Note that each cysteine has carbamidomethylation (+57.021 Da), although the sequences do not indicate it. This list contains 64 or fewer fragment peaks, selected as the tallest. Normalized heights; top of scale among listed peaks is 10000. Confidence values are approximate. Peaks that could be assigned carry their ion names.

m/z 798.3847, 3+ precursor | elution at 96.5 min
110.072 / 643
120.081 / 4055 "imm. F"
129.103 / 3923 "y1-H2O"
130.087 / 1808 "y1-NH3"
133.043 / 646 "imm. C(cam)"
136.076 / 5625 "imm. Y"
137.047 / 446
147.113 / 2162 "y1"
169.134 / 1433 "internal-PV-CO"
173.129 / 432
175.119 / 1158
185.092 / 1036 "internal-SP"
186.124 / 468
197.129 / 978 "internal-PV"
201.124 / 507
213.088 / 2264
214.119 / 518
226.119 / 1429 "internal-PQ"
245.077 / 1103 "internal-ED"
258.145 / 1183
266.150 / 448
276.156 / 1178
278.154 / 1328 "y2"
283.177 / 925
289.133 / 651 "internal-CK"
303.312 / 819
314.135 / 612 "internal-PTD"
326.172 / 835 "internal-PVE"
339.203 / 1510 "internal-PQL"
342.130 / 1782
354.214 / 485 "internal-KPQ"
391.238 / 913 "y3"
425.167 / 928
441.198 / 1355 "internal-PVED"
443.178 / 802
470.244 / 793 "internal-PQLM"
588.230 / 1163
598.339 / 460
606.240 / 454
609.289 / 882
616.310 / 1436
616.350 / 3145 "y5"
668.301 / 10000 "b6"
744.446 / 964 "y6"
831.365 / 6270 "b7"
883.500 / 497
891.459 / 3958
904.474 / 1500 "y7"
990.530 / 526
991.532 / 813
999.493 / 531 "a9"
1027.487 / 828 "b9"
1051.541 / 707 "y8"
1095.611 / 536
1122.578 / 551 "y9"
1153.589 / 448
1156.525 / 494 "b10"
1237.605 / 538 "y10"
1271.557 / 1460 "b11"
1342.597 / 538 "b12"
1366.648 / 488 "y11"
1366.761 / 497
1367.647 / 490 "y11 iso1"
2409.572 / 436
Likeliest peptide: [Gln->pyro-Glu]-QRSPTDYPVEDAFCKPQLMK
Certainty: secure, 99%
Lower-ranked matches: n/a
PTMs: cyclisation to pyroglutamate on the N-terminus; Elemental formula: C105H161N27O33S2; Theoretical neutral mass: 2392.1192 Da; Error: +5.5 ppm; Explained intensity: 70%; Bonds covered: 12 of 19; Species: Mus musculus; Neutral mass: 2392.132 Da; Order taken from the database: Q1-D6, P8-V9, P16-Q17

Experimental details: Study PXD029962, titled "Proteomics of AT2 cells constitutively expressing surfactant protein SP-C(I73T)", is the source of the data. Species sampled: Mus musculus. The sample: strain: C57BL/6J; material: isolated lung alveolar type 2 cells; genotype: Sftpc I73T knock-in (I73T/CreERT). The enzyme used for digestion was trypsin. Mass spectrometer Q Exactive HF, fragmentation HCD.